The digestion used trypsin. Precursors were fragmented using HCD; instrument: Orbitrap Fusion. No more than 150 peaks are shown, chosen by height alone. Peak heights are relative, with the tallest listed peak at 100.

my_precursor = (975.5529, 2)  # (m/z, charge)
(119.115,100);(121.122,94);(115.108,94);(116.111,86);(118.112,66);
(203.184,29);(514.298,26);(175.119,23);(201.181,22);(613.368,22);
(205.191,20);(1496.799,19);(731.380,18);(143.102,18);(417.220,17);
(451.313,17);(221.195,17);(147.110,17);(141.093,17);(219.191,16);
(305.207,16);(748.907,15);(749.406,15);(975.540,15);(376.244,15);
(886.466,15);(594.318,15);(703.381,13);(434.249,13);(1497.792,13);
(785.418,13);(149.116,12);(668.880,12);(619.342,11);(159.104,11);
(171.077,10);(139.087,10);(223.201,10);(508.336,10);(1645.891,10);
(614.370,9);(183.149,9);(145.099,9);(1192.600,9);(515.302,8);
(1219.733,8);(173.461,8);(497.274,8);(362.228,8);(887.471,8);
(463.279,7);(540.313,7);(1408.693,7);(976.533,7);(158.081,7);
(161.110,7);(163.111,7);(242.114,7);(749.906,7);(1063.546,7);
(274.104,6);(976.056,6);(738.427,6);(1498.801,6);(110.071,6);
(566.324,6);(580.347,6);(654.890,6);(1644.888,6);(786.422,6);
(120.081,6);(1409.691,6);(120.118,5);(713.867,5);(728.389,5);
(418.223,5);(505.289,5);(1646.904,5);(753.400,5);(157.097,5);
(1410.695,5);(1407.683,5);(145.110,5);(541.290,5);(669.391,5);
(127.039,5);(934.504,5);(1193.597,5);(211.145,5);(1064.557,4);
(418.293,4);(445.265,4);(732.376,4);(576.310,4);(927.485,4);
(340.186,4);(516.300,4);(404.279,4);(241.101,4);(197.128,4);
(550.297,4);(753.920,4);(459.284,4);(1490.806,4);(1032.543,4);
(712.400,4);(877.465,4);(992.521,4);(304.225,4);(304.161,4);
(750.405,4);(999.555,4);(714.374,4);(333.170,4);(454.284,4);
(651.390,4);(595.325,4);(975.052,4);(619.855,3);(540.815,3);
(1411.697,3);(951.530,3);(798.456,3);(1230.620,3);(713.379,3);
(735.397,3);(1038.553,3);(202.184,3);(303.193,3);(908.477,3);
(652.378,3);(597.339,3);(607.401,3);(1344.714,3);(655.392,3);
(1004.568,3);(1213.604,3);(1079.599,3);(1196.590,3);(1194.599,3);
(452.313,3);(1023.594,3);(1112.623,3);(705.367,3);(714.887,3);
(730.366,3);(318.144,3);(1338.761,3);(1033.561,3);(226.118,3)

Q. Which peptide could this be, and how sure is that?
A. [iTRAQ8plex]-ASMHPVTAMLVGK[iTRAQ8plex]
Assignment confidence: 99%

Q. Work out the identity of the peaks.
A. H immonium = 110.071, reporter = 115.108, reporter = 116.111, reporter = 118.112, reporter = 119.115, reporter = 120.118, reporter = 121.122, b(1) = 376.244, b(2)-H2O = 445.265, y(1) = 451.313, y(1) M+1 = 452.313, b(2) = 463.279, y(2) = 508.336, b(8)-H2O++ = 541.290, b(8)++ = 550.297, a(3) = 566.324, b(3)-H2O = 576.310, b(3) = 594.318, b(3) M+1 = 595.325, y(3) = 607.401, a(4) = 703.381, b(4)-H2O = 713.379, b(4) = 731.380, b(6) = 927.485, y(7) = 1023.594, y(9) = 1219.733, b(9) = 1230.620, y(10)-H2O = 1338.761

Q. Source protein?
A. Leukotriene A(4) hydrolase (LTA4H, A0A8D0PU24), residues 595 to 607; it is shared, with other genes numbering 4.